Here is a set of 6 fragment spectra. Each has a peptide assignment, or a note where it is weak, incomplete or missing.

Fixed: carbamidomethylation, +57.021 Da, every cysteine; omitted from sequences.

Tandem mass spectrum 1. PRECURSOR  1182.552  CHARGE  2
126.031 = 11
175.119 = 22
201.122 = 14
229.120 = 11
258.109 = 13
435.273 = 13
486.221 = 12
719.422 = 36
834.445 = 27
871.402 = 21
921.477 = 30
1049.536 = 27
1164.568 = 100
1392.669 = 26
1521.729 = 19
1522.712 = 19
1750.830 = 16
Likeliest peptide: DLEQQTQEDIDQSN[Deamidated]GVQFIR
How sure: 98%
Explained peaks: 175.119 y1; 201.122 a2; 229.120 b2; 258.109 internal EQ; 435.273 y3; 486.221 b4; 719.422 y6; 834.445 y7; 921.477 y8; 1049.536 y9; 1164.568 y10; 1392.669 y12; 1521.729 y13; 1750.830 y15

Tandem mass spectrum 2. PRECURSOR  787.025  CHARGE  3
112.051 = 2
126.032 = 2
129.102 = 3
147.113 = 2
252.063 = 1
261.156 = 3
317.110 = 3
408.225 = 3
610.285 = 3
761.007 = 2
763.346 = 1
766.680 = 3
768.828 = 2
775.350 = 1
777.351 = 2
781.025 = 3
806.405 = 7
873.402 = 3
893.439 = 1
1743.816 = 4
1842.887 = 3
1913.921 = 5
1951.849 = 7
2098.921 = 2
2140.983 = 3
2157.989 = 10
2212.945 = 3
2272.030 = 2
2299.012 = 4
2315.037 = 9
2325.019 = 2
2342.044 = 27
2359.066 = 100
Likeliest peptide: SNDEAVKELTENNSPVSDFNK and a sodium ion in place of a proton (+21.982 Da), position not fixed by the fragments
How sure: 90%
Explained peaks: 129.102 y1-H2O; 147.113 y1; 261.156 y2; 317.110 b3; 408.225 y3; 610.285 y5; 768.828 b14-NH3 2+; 781.025 prec-H2O 3+; 806.405 y7; 873.402 b8; 893.439 y8; 1743.816 y15; 1842.887 y16; 1913.921 y17; 1951.849 b18; 2098.921 b19; 2140.983 y19-NH3; 2157.989 y19; 2212.945 b20; 2272.030 y20; 2359.066 prec

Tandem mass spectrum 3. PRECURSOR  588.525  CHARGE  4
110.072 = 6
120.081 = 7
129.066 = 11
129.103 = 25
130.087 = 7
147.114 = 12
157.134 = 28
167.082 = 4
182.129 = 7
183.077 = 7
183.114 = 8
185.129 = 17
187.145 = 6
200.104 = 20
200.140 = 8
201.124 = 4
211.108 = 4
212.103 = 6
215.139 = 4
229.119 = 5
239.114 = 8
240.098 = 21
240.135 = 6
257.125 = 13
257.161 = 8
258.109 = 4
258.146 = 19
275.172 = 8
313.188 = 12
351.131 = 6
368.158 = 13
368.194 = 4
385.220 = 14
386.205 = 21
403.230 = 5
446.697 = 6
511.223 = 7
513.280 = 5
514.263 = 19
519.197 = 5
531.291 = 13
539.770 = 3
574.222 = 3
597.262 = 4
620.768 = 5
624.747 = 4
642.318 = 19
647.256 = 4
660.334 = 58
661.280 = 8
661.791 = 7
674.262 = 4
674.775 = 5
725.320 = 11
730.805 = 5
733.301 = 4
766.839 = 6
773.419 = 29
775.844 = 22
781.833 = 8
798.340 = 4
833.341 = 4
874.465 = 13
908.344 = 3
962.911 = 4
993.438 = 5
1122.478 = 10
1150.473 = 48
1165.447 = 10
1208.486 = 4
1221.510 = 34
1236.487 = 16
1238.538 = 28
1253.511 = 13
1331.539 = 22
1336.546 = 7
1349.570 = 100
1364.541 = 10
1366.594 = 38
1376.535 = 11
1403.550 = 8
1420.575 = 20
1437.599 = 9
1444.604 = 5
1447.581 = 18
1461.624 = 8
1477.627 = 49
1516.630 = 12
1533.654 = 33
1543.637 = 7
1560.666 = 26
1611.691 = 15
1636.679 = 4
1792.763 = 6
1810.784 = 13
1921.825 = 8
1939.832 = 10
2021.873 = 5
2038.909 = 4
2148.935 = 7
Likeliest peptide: IAQVEAQNEEAQQTIEQQQK with a calcium ion in place of two protons (+37.947 Da) (unlocalised)
How sure: 90%
Explained peaks: 129.103 y1-H2O; 130.087 y1-NH3; 147.114 y1; 157.134 a2; 185.129 b2; 187.145 internal TI-CO; 200.104 internal AQ; 201.124 internal VE-CO; 211.108 internal VE-H2O; 215.139 internal TI; 229.119 internal VE; 240.098 internal EQ-H2O; 257.125 internal QQ; 257.161 y2-H2O; 258.109 internal EQ; 258.146 y2-NH3; 275.172 y2; 313.188 b3; 385.220 y3-H2O; 386.205 y3-NH3; 403.230 y3; 513.280 y4-H2O; 514.263 y4-NH3; 531.291 y4; 642.318 y5-H2O; 660.334 y5; 773.419 y6; 874.465 y7; 1122.478 a10; 1150.473 b10; 1221.510 b11; 1349.570 b12; 1477.627 b13; 1560.666 b14-H2O; 1611.691 y13; 1810.784 y15; 1921.825 y16-H2O; 1939.832 y16; 2021.873 y17-NH3; 2038.909 y17; 2148.935 y18-H2O

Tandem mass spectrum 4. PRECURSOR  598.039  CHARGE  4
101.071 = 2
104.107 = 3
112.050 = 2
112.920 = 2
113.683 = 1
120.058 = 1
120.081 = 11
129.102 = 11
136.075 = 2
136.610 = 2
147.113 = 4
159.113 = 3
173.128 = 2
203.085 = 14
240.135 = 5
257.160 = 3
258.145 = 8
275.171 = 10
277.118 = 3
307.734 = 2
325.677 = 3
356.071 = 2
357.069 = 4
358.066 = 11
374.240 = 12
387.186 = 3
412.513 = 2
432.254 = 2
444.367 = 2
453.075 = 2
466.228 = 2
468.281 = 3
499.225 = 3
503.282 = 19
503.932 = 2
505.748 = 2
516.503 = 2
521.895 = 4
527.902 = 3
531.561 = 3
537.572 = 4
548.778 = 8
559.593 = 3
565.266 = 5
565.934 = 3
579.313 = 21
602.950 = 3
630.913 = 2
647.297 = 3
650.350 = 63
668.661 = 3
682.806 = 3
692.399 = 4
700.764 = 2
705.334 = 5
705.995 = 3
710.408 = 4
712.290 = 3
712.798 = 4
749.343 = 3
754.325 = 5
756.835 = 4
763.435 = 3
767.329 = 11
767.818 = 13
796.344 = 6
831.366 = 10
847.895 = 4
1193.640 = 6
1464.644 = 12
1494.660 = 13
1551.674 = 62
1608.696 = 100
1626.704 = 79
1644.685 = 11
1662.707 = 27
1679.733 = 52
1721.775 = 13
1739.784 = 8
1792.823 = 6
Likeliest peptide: not identified

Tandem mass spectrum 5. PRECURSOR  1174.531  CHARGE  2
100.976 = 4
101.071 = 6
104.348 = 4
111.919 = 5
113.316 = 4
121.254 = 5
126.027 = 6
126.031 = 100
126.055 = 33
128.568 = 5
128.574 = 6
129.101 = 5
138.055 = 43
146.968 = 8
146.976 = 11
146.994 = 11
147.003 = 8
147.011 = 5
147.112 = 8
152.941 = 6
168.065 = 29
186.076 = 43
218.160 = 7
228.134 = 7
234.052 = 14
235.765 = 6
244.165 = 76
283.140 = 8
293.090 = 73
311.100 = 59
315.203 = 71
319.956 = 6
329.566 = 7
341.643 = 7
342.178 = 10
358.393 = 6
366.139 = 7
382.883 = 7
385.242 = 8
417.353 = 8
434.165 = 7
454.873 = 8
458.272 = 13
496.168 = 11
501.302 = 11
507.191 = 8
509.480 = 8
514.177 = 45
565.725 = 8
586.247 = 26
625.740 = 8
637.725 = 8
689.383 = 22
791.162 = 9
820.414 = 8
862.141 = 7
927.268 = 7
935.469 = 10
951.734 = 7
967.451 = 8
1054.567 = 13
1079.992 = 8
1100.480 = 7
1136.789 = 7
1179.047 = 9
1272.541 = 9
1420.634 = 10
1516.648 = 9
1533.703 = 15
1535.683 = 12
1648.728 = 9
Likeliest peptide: INNEDLN[Deamidated]NNNQENMTSSVAPK selected as M+1
How sure: 55%
Runners-up: INNEDLNNNNQEN[Deamidated]MTSSVAPK selected as M+1 (10%); INNEDLNNNN[Deamidated]QENMTSSVAPK selected as M+1 (10%); INNEDLNNN[Deamidated]NQENMTSSVAPK selected as M+1 (10%)
Explained peaks (best match): 101.071 immonium Q; 129.101 y1-H2O; 147.112 y1; 228.134 b2; 244.165 y2; 315.203 y3; 342.178 b3; 501.302 y5; 586.247 b5; 689.383 y7; 820.414 y8; 1516.648 y14-NH3; 1533.703 y14; 1648.728 y15

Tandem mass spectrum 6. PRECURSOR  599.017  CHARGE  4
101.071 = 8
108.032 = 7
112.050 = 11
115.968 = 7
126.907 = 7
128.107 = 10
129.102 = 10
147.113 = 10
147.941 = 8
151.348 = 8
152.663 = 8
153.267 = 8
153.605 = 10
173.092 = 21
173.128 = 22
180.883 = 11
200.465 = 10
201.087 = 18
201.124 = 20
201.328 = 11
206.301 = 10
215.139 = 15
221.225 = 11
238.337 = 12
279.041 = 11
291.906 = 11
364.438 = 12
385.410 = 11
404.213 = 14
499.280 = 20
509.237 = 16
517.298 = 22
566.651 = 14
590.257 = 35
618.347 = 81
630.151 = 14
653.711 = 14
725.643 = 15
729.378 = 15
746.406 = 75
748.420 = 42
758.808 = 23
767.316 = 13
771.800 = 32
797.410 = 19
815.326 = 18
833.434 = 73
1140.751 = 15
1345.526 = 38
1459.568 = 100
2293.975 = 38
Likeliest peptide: VTELSM[Oxidation]SLNDSNNTSQTLQEK with a calcium ion in place of two protons (+37.947 Da); the site is not settled
How sure: 90%
Explained peaks: 101.071 immonium Q; 129.102 y1-H2O; 147.113 y1; 173.128 a2; 201.124 b2; 215.139 internal TL; 404.213 y3; 499.280 y4-H2O; 517.298 y4; 618.347 y5; 729.378 y6-NH3; 746.406 y6; 758.808 y13 2+; 833.434 y7; 1345.526 b12; 1459.568 b13; 2293.975 y20

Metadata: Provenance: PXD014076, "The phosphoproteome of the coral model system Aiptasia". Species of origin: Exaiptasia diaphana. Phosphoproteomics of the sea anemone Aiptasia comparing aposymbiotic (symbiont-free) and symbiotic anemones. Digest: trypsin. Peaks come from MaxQuant's processed lists, in which most multiply charged fragments are given as 1+.